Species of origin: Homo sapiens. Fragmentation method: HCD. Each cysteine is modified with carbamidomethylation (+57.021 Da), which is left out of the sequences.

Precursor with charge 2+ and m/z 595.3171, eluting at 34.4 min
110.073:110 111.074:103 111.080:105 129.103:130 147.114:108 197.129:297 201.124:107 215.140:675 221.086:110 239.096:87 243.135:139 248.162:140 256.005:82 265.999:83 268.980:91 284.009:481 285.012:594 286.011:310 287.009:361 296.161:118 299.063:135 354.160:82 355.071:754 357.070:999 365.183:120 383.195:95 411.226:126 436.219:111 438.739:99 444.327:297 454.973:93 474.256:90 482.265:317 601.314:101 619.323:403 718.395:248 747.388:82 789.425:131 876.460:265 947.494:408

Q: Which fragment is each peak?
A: 147.114 is y1 +K, 248.162 is y2 +T, 411.226 is y3 +Y, 482.265 is y4 +A, 619.323 is y5 +H, 718.395 is y6 +V, 789.425 is y7 +A, 876.460 is y8 +S, 438.739 is y8++, 947.494 is y9 +A, 474.256 is y9++, 243.135 is b2 +EL, 129.103 is y1-H2O, 601.314 is y5-H2O, 296.161 is b3-H2O, 383.195 is b4-H2O, 215.140 is a2, 110.073 is imm H

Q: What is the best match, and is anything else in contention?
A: ELASAVHAYTK
Conf.: 99%

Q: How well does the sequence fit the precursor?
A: The m/z should be 595.3142 in theory, so the error is +4.8 ppm.

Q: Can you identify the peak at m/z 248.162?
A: m/z 248.162 is labelled y2, which refers to the last 2 residues (TK), charge 1+.